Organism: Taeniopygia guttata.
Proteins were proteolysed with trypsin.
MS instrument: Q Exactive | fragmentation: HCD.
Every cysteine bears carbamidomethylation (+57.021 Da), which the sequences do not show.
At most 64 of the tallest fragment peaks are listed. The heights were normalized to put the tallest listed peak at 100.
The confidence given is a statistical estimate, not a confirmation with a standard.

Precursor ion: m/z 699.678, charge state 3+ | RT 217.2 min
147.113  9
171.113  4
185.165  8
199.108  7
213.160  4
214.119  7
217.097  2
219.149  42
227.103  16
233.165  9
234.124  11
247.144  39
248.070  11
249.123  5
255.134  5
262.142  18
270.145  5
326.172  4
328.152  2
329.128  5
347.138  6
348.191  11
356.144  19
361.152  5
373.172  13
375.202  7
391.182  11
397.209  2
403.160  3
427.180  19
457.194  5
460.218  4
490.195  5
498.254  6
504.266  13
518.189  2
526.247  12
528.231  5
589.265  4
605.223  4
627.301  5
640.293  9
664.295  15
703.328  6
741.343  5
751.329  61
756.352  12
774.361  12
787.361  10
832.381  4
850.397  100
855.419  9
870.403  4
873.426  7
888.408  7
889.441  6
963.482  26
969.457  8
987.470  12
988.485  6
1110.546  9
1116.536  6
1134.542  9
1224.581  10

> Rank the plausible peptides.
{"VFTPEEAVNFIVSCLEDK": "secure, 99%"}

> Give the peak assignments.
mz,ion
147.113,y1
171.113,AV internal
185.165,IV-CO internal
199.108,TP internal
213.160,IV internal
214.119,VN internal
219.149,a2
227.103,PE internal
247.144,b2
248.070,SC internal
249.123,FT internal
262.142,y2
328.152,TPE internal
329.128,VSC-H2O internal
347.138,VSC internal
348.191,b3
356.144,PEE internal
361.152,SCL internal
373.172,y3-H2O
375.202,NFI internal
391.182,y3
427.180,PEEA internal
457.194,TPEE internal
460.218,IVSC internal
490.195,SCLE internal
504.266,y4
518.189,CLED internal
526.247,PEEAV internal
640.293,PEEAVN internal
664.295,y5
703.328,b6
751.329,y6
756.352,b7-H2O
774.361,b7
832.381,y7-H2O
850.397,y7
855.419,b8-H2O
873.426,b8
963.482,y8
969.457,b9-H2O
987.470,b9
1110.546,y9
1116.536,b10-H2O
1134.542,b10
1224.581,y10

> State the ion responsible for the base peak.
For m/z 850.397, the assignment is y7: the last 7 residues (VSCLEDK), charge 1+.

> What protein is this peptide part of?
Integrin-linked kinase-associated serine/threonine phosphatase 2C (ILKAP, H0Z839), residues 329 to 346.

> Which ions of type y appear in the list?
y1, y2, y3, y4, y5, y6, y7, y8, y9 and y10.